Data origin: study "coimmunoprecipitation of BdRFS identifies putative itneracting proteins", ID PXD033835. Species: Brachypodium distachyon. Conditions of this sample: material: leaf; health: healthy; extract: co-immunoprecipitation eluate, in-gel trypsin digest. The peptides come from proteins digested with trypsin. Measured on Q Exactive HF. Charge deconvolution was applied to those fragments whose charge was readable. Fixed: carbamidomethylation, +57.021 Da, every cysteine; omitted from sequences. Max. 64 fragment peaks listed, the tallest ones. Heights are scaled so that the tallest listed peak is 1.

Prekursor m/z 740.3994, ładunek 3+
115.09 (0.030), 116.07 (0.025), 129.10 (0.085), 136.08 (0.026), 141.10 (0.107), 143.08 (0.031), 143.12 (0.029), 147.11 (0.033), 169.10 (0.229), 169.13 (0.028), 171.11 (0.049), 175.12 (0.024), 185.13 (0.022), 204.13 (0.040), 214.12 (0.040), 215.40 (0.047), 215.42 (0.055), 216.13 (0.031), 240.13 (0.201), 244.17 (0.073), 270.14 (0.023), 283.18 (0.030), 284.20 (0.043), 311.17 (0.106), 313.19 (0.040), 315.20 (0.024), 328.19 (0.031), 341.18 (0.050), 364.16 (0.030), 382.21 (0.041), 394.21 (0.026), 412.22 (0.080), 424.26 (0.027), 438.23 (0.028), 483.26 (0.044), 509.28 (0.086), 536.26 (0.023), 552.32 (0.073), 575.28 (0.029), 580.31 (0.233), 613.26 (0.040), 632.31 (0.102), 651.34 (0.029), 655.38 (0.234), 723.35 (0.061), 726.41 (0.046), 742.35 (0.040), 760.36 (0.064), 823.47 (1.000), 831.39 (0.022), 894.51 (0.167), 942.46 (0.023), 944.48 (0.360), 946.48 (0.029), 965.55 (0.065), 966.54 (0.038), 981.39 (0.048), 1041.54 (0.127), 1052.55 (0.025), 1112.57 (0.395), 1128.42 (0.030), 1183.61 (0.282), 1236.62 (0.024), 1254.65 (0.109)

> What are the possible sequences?
1. LAQGPKDYAPAAAAAPAPTAAAPK (0.99)

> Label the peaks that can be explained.
y1 at 147.11, y2 at 244.17, y3 at 315.20, y7 at 655.38, y7++ at 328.19, y8 at 726.41, y9 at 823.47, y10 at 894.51, y11 at 965.55, b2 at 185.13, b3 at 313.19, b9 at 944.48, b10 at 1041.54, b11 at 1112.57, b12 at 1183.61, b13 at 1254.65, y1-H2O at 129.10, int. AA-CO at 115.09, int. AP-CO at 141.10, int. AA at 143.08, int. AP at 169.10, int. AAA at 214.12, int. APA at 240.13, int. APT at 270.14, int. GPK at 283.18, int. APAA at 311.17, int. PKD at 341.18, int. PAAAA at 382.21, int. PAPTA at 438.23, int. PKDYA at 575.28, imm(Y) at 136.08

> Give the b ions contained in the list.
b2, b3, b9, b10, b11, b12 and b13.

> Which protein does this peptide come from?
Ribosomal protein L19 (LOC100831315, I1GR71), residues 181 to 204.

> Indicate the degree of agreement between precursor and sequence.
m/z calculated: 740.3988. Resulting error: +0.8 ppm.

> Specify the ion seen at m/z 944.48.
The ion at m/z 944.48 is b9, corresponding to the first 9 residues (LAQGPKDYA), charge 1+.